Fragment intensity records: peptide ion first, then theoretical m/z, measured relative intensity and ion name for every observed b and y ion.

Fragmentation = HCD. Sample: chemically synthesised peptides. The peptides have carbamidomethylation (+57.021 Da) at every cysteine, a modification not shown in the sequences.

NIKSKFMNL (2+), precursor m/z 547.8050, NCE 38
132.1019	46	y1
228.1343	53	b2
246.1448	31	y2
434.2415	15	y7 2+
443.2613	23	b4
718.4246	22	b6
739.3807	42	y6
849.4651	25	b7
867.4757	100	y7

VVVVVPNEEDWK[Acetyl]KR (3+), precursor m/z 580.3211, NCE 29
175.1190	2	y1
199.1441	35	b2
298.2125	11	b3
397.2809	3	b4
573.7805	3	y8 2+
622.3069	100	y9 2+
659.3987	3	y4
671.8411	30	y10 2+
721.3754	10	y11 2+
770.9095	20	y12 2+
774.4257	2	y5
820.4437	1	y13 2+
903.4683	2	y6
1032.5109	2	y7
1146.5538	2	y8
1243.6066	16	y9
1342.6750	1	y10

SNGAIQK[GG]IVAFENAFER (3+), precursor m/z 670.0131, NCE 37
175.1190	31	y1
202.0822	20	b2
226.1186	3	y3 2+
259.1037	33	b3
304.1616	7	y2
330.1408	17	b4
443.2249	7	b5
451.2299	17	y3
522.2671	16	y4
571.2834	7	b6
636.3100	52	y5
765.3526	48	y6
813.4213	14	b7
912.4210	64	y7
926.5054	8	b8
983.4581	100	y8
1082.5265	60	y9
1195.6106	20	y10
1437.7485	5	y11

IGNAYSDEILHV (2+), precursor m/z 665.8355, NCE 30
171.1128	25	b2
255.1452	84	y2
285.1557	77	b3
356.1928	42	b4
368.2292	35	y3
481.3133	13	y4
488.2427	3	y8 2+
519.2562	8	b5
580.7828	2	y10 2+
606.2882	1	b6
607.2960	2	b11 2+
610.3559	12	y5
725.3828	20	y6
812.4149	100	y7
850.3577	4	b8
963.4418	3	b9
975.4782	90	y8
1046.5153	27	y9
1076.5259	1	b10
1160.5582	9	y10
1217.5797	37	y11

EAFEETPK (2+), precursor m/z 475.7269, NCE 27
147.1128	8	y1
201.0870	18	b2
244.1656	67	y2
302.1529	15	y5 2+
345.2133	38	y3
348.1554	2	b3
375.6871	70	y6 2+
411.2056	2	y7 2+
474.2558	60	y4
603.2985	100	y5
750.3668	76	y6
821.4039	8	y7

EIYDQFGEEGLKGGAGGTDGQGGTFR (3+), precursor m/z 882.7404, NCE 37
175.1190	24	y1
243.1339	29	b2
322.1874	7	y2
406.1973	5	b3
480.2565	4	y4
537.2780	27	y5
665.3365	6	y6
683.3289	26	y15 2+
705.3328	8	b12 2+
722.3580	96	y7
739.8710	3	y16 2+
768.3817	6	y17 2+
832.9030	3	y18 2+
837.3849	18	y8
925.9350	11	y20 2+
938.4326	11	y9
995.4541	16	y10
999.4692	12	y21 2+
1052.4756	42	y11
1121.0120	4	y23 2+
1123.5127	13	y12
1180.5342	25	y13
1202.5437	5	y24 2+
1237.5557	100	y14
1365.6505	26	y15
1478.7346	3	y16
1535.7561	9	y17
1664.7987	4	y18
1850.8628	3	y20

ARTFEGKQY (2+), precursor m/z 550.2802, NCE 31
182.0812	11	y1
228.1455	5	b2
310.1397	19	y2
329.1932	2	b3
395.7140	5	b7 2+
438.2347	3	y3
459.7432	77	b8 2+
476.2616	6	b4
495.2562	4	y4
605.3042	30	b5
662.3256	31	b6
790.4206	100	b7
872.4149	2	y7
918.4792	3	b8

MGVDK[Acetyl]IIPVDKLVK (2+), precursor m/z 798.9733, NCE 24
147.1128	9	y1
189.0692	2	b2
246.1812	5	y2
403.1646	6	b4
487.3603	7	y4
573.2701	14	b5
597.8947	7	y10 2+
655.4081	23	y11 2+
676.3864	8	b12 2+
686.3542	25	b6
704.9423	8	y12 2+
725.9205	3	b13 2+
733.4531	11	y13 2+
798.5084	100	y7
911.5924	40	y8
1024.6765	22	y9
1110.5863	3	b10
1194.7820	7	y10
1309.8090	5	y11
1351.7654	3	b12
1450.8337	10	b13

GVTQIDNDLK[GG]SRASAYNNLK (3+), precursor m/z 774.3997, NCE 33
147.1128	18	y1
157.0972	32	b2
258.1448	18	b3
260.1969	14	y2
374.2398	11	y3
386.2034	9	b4
488.2827	11	y4
562.2964	15	y10 2+
651.3461	8	y5
683.3653	17	y11 2+
722.3832	7	y6
739.9073	26	y12 2+
797.4208	18	y13 2+
809.4152	8	y7
854.4423	43	y14 2+
880.4523	7	y8
911.9557	100	y15 2+
917.4581	6	b16 2+
968.4978	70	y16 2+
974.4796	3	b17 2+
1032.5271	15	y17 2+
1083.0509	18	y18 2+
1123.5854	8	y10

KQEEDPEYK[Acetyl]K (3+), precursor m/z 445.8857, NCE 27
147.1128	9	y1
257.1608	7	b2
315.6401	5	b5 2+
317.2183	15	y2
353.6921	99	y5 2+
364.1665	4	b6 2+
386.2034	11	b3
480.2816	75	y3
515.2460	15	b4
609.3243	30	y4
630.2729	100	b5
706.3770	29	y5
727.3257	8	b6
856.3683	6	b7